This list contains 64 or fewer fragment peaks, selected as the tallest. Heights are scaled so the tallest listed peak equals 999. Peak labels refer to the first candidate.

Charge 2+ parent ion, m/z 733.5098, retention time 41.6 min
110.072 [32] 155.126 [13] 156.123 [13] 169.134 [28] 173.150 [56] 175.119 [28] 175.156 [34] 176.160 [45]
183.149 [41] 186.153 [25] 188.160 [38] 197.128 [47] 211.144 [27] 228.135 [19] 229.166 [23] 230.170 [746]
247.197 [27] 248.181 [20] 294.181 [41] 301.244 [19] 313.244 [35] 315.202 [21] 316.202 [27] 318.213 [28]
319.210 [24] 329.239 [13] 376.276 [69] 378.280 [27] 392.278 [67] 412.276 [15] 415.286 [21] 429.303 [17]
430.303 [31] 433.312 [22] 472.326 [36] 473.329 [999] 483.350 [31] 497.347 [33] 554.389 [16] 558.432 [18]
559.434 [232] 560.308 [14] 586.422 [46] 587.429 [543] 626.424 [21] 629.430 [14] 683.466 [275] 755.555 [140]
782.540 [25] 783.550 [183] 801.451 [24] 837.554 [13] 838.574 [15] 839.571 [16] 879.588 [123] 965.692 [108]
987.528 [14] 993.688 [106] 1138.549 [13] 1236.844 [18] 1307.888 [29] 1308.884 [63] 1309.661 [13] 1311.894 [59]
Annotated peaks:
- y1 +K[TMT6plex], 376.276
- y2 +P, 473.329
- y4 +PI, 683.466
- y5 +V, 782.540
- y6 +P, 879.588
- b1 +[TMT6plex]-K[TMT6plex], 587.429
- b3 +PV, 783.550
- b5 +PI, 993.688
- b5²⁺, 497.347
- a1, 559.434
- a3, 755.555
- a5, 965.692
- int(PV-CO), 169.134
- int(PI-CO), 183.149
- int(PV), 197.128
- int(PI), 211.144
- int(PVP), 294.181
- cleaved tag, 230.170
Best hit: [TMT6plex]-K[TMT6plex]PVPIPK[TMT6plex] 0.95
Monoisotopic mass: 1465.0001 Da
Share of listed intensity explained: 76%
Bond coverage: 5 of 6
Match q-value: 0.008

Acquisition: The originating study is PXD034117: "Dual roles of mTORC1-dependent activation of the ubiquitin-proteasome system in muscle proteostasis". Sampled organism(s): Mus musculus. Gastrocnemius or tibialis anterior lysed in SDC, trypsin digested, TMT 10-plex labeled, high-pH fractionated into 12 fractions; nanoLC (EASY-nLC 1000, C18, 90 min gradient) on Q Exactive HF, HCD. Sample conditions: material: skeletal muscle. The digesting enzyme was trypsin. The peptides were measured on Q Exactive HF.